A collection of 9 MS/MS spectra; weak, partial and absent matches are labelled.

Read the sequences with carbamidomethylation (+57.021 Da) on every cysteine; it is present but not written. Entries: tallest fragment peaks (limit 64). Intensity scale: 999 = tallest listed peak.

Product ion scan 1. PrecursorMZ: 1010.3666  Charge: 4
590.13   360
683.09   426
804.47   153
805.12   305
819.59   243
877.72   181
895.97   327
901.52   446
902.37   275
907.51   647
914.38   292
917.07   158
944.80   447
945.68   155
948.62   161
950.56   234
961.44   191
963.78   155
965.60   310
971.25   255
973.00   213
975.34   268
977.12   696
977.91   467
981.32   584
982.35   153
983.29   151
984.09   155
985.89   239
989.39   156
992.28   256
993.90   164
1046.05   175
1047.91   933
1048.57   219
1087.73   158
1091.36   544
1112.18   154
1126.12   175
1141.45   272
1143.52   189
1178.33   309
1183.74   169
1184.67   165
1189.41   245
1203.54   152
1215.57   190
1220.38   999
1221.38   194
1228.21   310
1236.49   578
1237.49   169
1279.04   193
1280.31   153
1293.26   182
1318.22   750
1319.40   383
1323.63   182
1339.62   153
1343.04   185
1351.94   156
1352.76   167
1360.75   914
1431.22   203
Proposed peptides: {"AEDEEDAS[Phospho]DFEPEENGVEEDIDEGEDDENDNSGGAGK at M+1": 0.75, "AEDEEDAS[Phospho]DFEPEEN[Deamidated]GVEEDIDEGEDDENDNSGGAGK": 0.15}
Labelled peaks, taking the likeliest candidate:
* 1220.38 = b11-H3PO4
* 1047.91 = y20^2+
* 1360.75 = y26^2+
* 1318.22 = b11
* 1091.36 = b10-H3PO4
* 1319.40 = b11 isotope
* 590.13 = y7
* 1178.33 = y12
* 1189.41 = b10
* 985.89 = p-H3PO4^4+
* 1221.38 = b11-H3PO4 isotope
* 1215.57 = b21^2+
* 1126.12 = y22^2+

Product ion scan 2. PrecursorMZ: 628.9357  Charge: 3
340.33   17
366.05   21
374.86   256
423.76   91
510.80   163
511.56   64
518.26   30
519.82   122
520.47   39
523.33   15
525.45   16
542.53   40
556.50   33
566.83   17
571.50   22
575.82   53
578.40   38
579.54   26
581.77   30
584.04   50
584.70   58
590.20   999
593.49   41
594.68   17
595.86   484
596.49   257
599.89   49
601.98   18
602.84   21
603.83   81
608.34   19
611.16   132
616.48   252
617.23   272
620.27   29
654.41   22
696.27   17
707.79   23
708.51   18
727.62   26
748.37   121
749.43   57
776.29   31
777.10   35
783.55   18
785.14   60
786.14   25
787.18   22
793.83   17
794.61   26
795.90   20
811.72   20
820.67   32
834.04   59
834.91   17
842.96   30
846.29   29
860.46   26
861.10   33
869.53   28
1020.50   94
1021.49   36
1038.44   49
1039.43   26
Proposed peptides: {"AQDHARS[Phospho]PGTENYTEK at M+1": 0.60, "another sequence or form": 0.40}
Labelled peaks:
* 595.86 = p-H3PO4^3+
* 374.86 = b7-H3PO4^2+
* 510.80 = y9-H2O^2+
* 519.82 = y9^2+
* 748.37 = b7-H3PO4
* 1020.50 = y9-H2O
* 749.43 = b7-H3PO4 isotope
* 1038.44 = y9
* 1021.49 = y9-H2O isotope
* 820.67 = b15-H3PO4^2+
* 842.96 = y14^2+
* 846.29 = b7
* 869.53 = b15^2+
* 1039.43 = y9 isotope
* 654.41 = y5

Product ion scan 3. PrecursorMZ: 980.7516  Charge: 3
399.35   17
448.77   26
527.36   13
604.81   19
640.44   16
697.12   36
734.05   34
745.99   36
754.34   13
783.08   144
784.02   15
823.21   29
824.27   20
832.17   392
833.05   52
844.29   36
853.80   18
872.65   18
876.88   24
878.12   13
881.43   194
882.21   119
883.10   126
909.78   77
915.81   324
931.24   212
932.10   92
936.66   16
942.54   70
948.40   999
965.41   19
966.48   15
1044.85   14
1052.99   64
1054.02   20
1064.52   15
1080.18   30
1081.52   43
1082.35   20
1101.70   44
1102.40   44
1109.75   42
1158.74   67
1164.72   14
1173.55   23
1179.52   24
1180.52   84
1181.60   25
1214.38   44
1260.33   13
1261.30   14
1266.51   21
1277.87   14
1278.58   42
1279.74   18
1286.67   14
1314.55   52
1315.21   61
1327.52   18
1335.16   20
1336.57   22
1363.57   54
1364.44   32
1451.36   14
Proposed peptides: {"TLS[Phospho]DQLNEVVVGDS[Phospho]DDVVS[Phospho]SNVRPR": 0.55, "TLS[Phospho]DQLNEVVVGDS[Phospho]DDVVSS[Phospho]NVRPR": 0.40}
Labelled peaks, taking the likeliest candidate:
* 948.40 = p-H3PO4^3+
* 832.17 = y14^2+
* 915.81 = b16-H2O^2+
* 931.24 = y16^2+
* 881.43 = y15^2+
* 783.08 = y14-H3PO4^2+
* 1180.52 = b11-H3PO4
* 1052.99 = y19-H3PO4^2+
* 1363.57 = y23^2+
* 1314.55 = y23-H3PO4^2+
* 1081.52 = b10-H3PO4
* 1109.75 = y20-H3PO4^2+
* 1278.58 = b11
* 745.99 = y12^2+
* 1181.60 = b11-H3PO4 isotope
* 1179.52 = b10
* 1173.55 = y21-H3PO4^2+
* 1082.35 = b10-H3PO4 isotope
* 1279.74 = b11 isotope

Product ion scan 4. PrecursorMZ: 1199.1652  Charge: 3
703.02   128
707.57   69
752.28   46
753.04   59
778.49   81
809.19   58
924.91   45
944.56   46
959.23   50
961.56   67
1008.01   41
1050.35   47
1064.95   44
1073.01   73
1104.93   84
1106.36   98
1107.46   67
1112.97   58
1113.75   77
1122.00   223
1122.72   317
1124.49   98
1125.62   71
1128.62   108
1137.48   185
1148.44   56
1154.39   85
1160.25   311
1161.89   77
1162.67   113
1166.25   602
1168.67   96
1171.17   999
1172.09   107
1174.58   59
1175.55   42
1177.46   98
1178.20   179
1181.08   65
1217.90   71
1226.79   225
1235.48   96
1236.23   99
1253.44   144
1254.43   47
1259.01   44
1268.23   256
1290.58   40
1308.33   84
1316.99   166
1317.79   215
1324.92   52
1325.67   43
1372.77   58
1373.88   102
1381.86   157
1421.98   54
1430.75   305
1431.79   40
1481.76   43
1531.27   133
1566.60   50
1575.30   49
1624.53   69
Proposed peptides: {"ALYGESINLYEPNDS[Phospho]TENVDDS[Phospho]TKASTGETGR at M+2": 0.35, "ALYGESINLYEPNDS[Phospho]TENVDDST[Phospho]KASTGETGR at M+2": 0.15, "ALYGESINLYEPNDS[Phospho]TENVDDSTKAS[Phospho]TGETGR at M+2": 0.10, "ALYGESINLYEPNDST[Phospho]ENVDDS[Phospho]TKASTGETGR at M+2": 0.10, "another sequence or form": 0.30}
Labelled peaks, taking the likeliest candidate:
* 1171.17 = y21^2+
* 1166.25 = p-H3PO4^3+
* 1122.72 = y20^2+
* 1430.75 = y25^2+
* 1268.23 = y23-H3PO4^2+
* 1122.00 = y21-H3PO4^2+
* 1137.48 = y30^3+
* 1316.99 = y23^2+
* 1381.86 = y25-H3PO4^2+
* 1253.44 = b11
* 703.02 = y13^2+
* 1373.88 = y24^2+
* 1124.49 = b10
* 1235.48 = y22^2+ or b11-H2O
* 778.49 = y8
* 1125.62 = b10 isotope
* 961.56 = b9
* 1174.58 = y11
* 1566.60 = b28^2+
* 1254.43 = b11 isotope
* 944.56 = b9-NH3
* 752.28 = y14^2+
* 1481.76 = y27-H3PO4^2+
* 1175.55 = y11 isotope
* 1008.01 = y18^2+

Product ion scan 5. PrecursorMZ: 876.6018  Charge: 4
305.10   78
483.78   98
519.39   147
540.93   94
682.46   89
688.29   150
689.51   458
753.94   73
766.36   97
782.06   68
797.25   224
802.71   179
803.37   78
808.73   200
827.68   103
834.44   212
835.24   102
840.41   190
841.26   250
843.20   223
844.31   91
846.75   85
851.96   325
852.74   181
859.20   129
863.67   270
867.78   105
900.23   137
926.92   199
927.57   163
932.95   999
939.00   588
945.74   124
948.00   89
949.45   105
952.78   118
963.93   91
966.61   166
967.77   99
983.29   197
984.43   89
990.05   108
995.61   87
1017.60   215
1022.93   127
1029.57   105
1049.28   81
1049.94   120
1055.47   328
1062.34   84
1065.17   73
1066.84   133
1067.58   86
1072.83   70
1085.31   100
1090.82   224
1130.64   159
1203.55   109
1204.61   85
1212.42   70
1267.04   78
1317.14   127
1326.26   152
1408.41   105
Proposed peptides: {"EIS[Phospho]HDSS[Phospho]DEEDGDGGKNTNEM[Oxidation]LNYGLTIASK at M+1": 0.35, "EIS[Phospho]HDS[Phospho]SDEEDGDGGKNTNEM[Oxidation]LNYGLTIASK at M+1": 0.30, "EISHDS[Phospho]S[Phospho]DEEDGDGGKNTNEM[Oxidation]LNYGLTIASK at M+1": 0.30}
Labelled peaks, taking the likeliest candidate:
* 932.95 = b24-H2O^3+
* 939.00 = b24^3+
* 689.51 = y7
* 851.96 = p-H3PO4^4+
* 1090.82 = b29^3+
* 843.20 = y15^2+
* 1017.60 = b18^2+
* 966.61 = y9
* 1326.26 = b23^2+
* 519.39 = y5
* 1317.14 = b23-H2O^2+
* 1049.94 = y20^2+
* 1203.55 = b21-H2O^2+
* 967.77 = y9 isotope
* 963.93 = y18^2+
* 948.00 = y26^3+
* 682.46 = b12-H3PO4^2+
* 995.61 = b26^3+
* 1062.34 = b9-H3PO4
* 305.10 = y3
* 1212.42 = b21^2+
* 782.06 = y22^3+

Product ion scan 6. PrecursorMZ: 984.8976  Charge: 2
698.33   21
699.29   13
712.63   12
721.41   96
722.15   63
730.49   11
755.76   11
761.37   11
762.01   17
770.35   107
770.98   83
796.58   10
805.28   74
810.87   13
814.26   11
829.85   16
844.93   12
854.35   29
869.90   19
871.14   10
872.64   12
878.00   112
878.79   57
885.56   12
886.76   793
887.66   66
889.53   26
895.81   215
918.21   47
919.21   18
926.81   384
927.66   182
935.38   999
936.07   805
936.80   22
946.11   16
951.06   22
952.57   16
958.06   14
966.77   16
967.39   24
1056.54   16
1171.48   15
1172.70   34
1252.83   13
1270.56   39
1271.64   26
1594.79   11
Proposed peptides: {"NFS[Phospho]PGDVS[Phospho]DREAKETR at M+1": 0.85, "NFS[Phospho]PGDVSDREAKET[Phospho]R at M+1": 0.15}
Backbone bonds with an ion: 3 of 15
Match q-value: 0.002
Labelled peaks, taking the likeliest candidate:
* 935.38 = p-H3PO4^2+
* 770.35 = y13^2+
* 721.41 = y13-H3PO4^2+
* 1270.56 = y10
* 1172.70 = y10-H3PO4
* 889.53 = y7
* 1271.64 = y10 isotope
* 698.33 = b6
* 699.29 = b7-H3PO4
* 1594.79 = b14-H3PO4

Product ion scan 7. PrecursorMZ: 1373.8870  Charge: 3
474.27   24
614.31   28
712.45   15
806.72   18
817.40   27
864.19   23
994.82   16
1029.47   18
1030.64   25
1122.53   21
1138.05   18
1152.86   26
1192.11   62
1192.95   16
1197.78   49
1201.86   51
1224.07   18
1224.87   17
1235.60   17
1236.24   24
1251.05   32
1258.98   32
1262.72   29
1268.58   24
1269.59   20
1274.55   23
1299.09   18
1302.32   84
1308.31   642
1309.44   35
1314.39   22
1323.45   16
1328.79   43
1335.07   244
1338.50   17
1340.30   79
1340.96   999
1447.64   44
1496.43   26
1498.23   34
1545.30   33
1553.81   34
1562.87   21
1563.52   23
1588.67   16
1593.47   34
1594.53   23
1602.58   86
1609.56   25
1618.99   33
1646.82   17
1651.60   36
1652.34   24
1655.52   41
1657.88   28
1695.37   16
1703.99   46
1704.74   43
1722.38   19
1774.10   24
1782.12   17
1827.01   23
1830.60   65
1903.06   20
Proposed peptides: {"AEDDQEEPDFEVVDKGVEFDDDLETEKS[Phospho]DGT[Phospho]IGER at M+2": 0.65, "AEDDQEEPDFEVVDKGVEFDDDLET[Phospho]EKSDGT[Phospho]IGER at M+2": 0.15, "AEDDQEEPDFEVVDKGVEFDDDLET[Phospho]EKS[Phospho]DGTIGER at M+2": 0.10}
Labelled peaks, taking the likeliest candidate:
* 1340.96 = p-H3PO4^3+
* 1308.31 = y22^2+
* 1602.58 = y27^2+ or y28-H3PO4^2+
* 1830.60 = b32-H3PO4^2+
* 1201.86 = y21-H3PO4^2+
* 1703.99 = b29^2+
* 1545.30 = y26^2+
* 1258.98 = y22-H3PO4^2+
* 614.31 = y6-H3PO4
* 817.40 = b7
* 1030.64 = y26^3+
* 474.27 = y4
* 1774.10 = b31-H3PO4^2+
* 1562.87 = b27^2+

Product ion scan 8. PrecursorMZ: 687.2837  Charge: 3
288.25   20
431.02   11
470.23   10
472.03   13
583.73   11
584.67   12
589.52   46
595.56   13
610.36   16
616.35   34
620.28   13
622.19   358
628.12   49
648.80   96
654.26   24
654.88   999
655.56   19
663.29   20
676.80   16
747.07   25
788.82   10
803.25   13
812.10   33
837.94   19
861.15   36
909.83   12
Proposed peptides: {"LKDLS[Phospho]AS[Phospho]QDS[Phospho]TKEELR": 0.50, "LKDLS[Phospho]AS[Phospho]QDST[Phospho]KEELR": 0.25, "LKDLS[Phospho]ASQDS[Phospho]T[Phospho]KEELR": 0.10}
Labelled peaks, taking the likeliest candidate:
* 654.88 = p-H3PO4^3+
* 628.12 = y10-H3PO4^2+
* 861.15 = y14-H3PO4^2+
* 747.07 = y12-H3PO4^2+

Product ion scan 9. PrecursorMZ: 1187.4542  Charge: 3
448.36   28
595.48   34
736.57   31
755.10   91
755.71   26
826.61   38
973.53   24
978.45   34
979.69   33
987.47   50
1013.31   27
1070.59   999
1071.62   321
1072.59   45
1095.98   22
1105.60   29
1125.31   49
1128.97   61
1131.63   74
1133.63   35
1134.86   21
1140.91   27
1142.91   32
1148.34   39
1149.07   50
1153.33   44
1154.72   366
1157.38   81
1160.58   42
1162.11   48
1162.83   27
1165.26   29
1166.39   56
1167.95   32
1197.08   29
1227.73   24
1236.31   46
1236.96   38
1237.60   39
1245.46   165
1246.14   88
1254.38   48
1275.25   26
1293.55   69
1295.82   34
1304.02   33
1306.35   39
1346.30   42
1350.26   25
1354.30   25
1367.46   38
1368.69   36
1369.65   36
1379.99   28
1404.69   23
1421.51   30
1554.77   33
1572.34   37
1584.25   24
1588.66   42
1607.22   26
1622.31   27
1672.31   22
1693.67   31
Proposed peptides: {"AM[Oxidation]GVEDEDDEADKDS[Phospho]DEDENALPFACFICR at M+1": 0.90}
Backbone bonds with an ion: 9 of 29
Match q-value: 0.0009
Labelled peaks:
* 1070.59 = y8
* 1154.72 = p-H3PO4^3+
* 1071.62 = y8 isotope
* 1245.46 = b22^2+
* 755.10 = y5
* 1157.38 = y29-H2O^3+
* 1293.55 = b12
* 1153.33 = b20^2+
* 1367.46 = b24^2+
* 978.45 = b9
* 1421.51 = b13
* 448.36 = y3
* 1622.31 = y28-H3PO4^2+
* 1354.30 = b25-H3PO4^2+
* 973.53 = y7

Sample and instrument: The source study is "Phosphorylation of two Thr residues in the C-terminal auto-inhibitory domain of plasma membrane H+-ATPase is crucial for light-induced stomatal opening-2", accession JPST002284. The sample originates from Arabidopsis thaliana. Proteolysis: trypsin. Tandem mass spectra were obtained on LTQ Orbitrap. Fragment tolerance: 0.5 m/z.